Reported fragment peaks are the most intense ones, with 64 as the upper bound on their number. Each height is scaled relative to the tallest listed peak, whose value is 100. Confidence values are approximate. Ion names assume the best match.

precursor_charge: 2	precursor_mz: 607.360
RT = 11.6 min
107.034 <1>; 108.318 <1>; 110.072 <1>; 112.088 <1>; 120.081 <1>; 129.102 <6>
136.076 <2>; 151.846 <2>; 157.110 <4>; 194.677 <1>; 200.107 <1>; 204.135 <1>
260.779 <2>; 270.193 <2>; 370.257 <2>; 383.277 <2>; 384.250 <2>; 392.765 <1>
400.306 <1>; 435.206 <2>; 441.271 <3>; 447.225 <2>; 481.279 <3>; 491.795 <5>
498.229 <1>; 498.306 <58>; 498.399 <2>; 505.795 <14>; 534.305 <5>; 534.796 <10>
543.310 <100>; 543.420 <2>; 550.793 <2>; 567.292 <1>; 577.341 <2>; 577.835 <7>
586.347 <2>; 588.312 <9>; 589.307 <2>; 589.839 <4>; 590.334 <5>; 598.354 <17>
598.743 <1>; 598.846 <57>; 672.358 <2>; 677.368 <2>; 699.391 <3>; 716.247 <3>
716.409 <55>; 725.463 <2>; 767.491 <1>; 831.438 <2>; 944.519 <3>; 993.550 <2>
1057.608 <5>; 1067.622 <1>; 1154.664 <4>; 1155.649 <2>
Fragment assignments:
  498.306 b4
  598.846 parent-NH3^2
  716.409 y6
  598.354 parent-H2O^2
  505.795 b8^2
  129.102 y1-H2O
  1057.608 y9
  534.305 b9^2
  944.519 y8
  481.279 b4-NH3
  441.271 b7^2
  383.277 b3
  447.225 y4
  384.250 b6^2
  831.438 y7
  993.550 b8-NH3
  270.193 b2
  204.135 y2
  767.491 b6
  112.088 immonium R-NH3
Ranked matches:
1) RILDLRNEGK: 0.99
PTMs: none
Theoretical neutral mass: 1212.6939 Da
Matched intensity: 55%
Cleavages seen: 8 of 9
Protein: Phenylacetate-coenzyme A ligase (C3Y92_11740, A0A4P6HLJ0)

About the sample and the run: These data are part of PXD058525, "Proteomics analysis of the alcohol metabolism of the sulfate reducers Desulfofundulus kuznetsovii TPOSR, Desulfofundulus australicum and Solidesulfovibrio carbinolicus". Proteins were subjected to digestion with trypsin. Acquisition: HCD on Orbitrap Exploris 480.